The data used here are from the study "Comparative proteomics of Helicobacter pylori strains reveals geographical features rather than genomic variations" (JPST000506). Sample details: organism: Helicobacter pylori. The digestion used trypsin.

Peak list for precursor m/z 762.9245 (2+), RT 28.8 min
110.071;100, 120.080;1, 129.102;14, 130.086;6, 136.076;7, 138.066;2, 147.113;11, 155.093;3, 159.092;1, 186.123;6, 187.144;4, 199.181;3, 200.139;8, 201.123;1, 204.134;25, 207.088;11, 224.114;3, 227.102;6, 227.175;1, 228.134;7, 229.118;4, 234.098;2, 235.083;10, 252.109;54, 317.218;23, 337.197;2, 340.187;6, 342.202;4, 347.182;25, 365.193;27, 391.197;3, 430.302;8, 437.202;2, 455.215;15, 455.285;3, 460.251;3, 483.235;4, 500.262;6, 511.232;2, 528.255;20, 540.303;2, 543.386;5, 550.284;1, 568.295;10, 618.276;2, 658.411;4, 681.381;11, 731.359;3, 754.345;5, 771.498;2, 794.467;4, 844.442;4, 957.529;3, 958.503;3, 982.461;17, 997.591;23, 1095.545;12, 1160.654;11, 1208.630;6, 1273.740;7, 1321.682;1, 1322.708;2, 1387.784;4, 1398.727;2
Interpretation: HNIYPEIDLILGK (0.99)
Modified residues: none
Mass error: -0.2 ppm
Explained intensity: 90%
Bond coverage: 11 of 12
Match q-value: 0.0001
Residues the ladder does not order: P5-E6
Assigned peaks:
110.071;100 "imm H", 120.080;1 "?", 129.102;14 "y1-H2O+", 130.086;6 "y1-NH3+", 136.076;7 "imm Y", 138.066;2 "?", 147.113;11 "y1+", 155.093;3 "?", 159.092;1 "?", 186.123;6 "y2-H2O+", 187.144;4 "?", 199.181;3 "int LI-CO", 200.139;8 "int NI-CO", 201.123;1 "int ID-CO", 204.134;25 "y2+", 207.088;11 "?", 224.114;3 "a2+", 227.102;6 "int PE", 227.175;1 "int LI", 228.134;7 "int NI", 229.118;4 "int ID", 234.098;2 "b2-H2O+", 235.083;10 "b2-NH3+", 252.109;54 "b2+", 317.218;23 "y3+", 337.197;2 "a3+", 340.187;6 "int PEI", 342.202;4 "int IDL", 347.182;25 "b3-H2O+", 365.193;27 "b3+", 391.197;3 "int NIY", 430.302;8 "y4+", 437.202;2 "?", 455.215;15 "int PEID", 455.285;3 "int IDLI", 460.251;3 "?", 483.235;4 "?", 500.262;6 "a4+", 511.232;2 "b4-NH3+", 528.255;20 "b4+", 540.303;2 "?", 543.386;5 "y5+", 550.284;1 "?", 568.295;10 "int PEIDL", 618.276;2 "?", 658.411;4 "y6+", 681.381;11 "int PEIDLI", 731.359;3 "?", 754.345;5 "b6+", 771.498;2 "y7+", 794.467;4 "?", 844.442;4 "?", 957.529;3 "?", 958.503;3 "?", 982.461;17 "b8+", 997.591;23 "y9+", 1095.545;12 "b9+", 1160.654;11 "y10+", 1208.630;6 "b10+", 1273.740;7 "y11+", 1321.682;1 "?", 1322.708;2 "?", 1387.784;4 "y12+", 1398.727;2 "?"